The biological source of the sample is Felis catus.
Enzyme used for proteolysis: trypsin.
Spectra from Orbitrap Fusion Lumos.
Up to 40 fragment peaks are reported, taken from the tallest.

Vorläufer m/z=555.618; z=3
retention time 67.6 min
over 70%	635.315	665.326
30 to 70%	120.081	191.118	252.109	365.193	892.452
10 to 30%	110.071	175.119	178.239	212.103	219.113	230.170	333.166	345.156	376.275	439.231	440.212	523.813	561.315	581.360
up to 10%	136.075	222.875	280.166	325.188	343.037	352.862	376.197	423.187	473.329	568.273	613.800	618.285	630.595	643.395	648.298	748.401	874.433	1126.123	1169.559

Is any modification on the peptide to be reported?
No, none to report.

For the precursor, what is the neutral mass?
The value is 1663.832 Da, the product of (m/z − 1.00728) and 3.

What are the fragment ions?
175.119 → y1 +R
439.231 → y3 +TY
568.273 → y4 +E
665.326 → y5 +P
333.166 → y5++
252.109 → b2 +NH
365.193 → b3 +L
561.315 → b5 +PV
648.298 → y5-NH3
325.188 → int(PNL)
440.212 → int(PNLD)
110.071 → imm H
136.075 → imm Y

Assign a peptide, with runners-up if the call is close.
1. NHLPVPNLDPETYR (high)